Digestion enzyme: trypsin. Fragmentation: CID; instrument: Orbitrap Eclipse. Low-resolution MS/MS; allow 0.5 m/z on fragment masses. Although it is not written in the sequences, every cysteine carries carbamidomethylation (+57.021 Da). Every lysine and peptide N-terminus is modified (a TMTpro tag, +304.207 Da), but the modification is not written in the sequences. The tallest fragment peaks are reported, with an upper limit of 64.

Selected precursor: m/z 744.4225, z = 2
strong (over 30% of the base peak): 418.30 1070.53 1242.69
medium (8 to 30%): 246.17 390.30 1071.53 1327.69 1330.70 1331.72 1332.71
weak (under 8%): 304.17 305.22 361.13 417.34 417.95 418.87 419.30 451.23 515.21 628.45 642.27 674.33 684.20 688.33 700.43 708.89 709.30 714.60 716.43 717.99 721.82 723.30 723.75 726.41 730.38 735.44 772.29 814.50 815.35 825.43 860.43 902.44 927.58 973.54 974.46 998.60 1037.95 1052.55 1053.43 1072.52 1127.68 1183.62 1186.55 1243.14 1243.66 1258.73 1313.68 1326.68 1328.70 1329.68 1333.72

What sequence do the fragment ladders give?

A precursor at m/z 744.4225 with charge 2+ means a neutral mass of 1486.830 Da.

From the C-terminus, the y series, with water plus one proton (19.018) as its origin:
y2 246.17: +227.15 = a mass that would fit A + R, or L/I + N, or Q + V
y3 361.13: +114.96 = D
y ion 674.33: +313.20 = a stretch that the mass alone does not identify
y ion 860.43: +186.10 = a mass that would fit W, or A + D, or E + G, or S + V
y ion 973.54: +113.11 = L/I
y ion 1070.53: +96.99 = P
How far from the last y ion to MH+? 417.31 = L/I with the terminal +304.21

Reading the b ions from the N-terminus, with a proton (1.007) as the start:
b1 418.30: +417.29 = L/I with the terminal +304.21
b3 628.45: +210.15 = a mass that would fit L/I + P
b ion 814.50: +186.05 = a mass that would fit W, or A + D, or E + G, or S + V
b ion 927.58: +113.08 = L/I
b ion 998.60: +71.02 = A
b ion 1127.68: +129.08 = E
b ion 1242.69: +115.01 = D
b ion 1313.68: +70.99 = A
The whole peptide (MH+ - H2O) lies 156.15 above the last b ion, matching R

So far the sequence reads LPL[186.05]LAEDAR, with masses in place of the unread parts. L is written for L/I.

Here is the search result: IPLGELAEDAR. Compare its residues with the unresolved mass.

Gap 186.05 -> GE (186.064)
Whole peptide: calculated 1486.832 Da, measured 1486.830.

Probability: 99%
Fragment assignments: 1070.53 y10+ | 418.30 b1+ | 1242.69 b9+ | 1071.53 y10+ isotope | 390.30 a1+ | 246.17 y2+ | 674.33 y6+ | 814.50 b5+ | 860.43 y8+ | 973.54 y9+ | 735.44 precursor-H2O++ | 1127.68 b8+ | 628.45 b3+ | 1313.68 b10+ | 998.60 b7+ | 361.13 y3+ | 927.58 b6+ | 974.46 y9+ isotope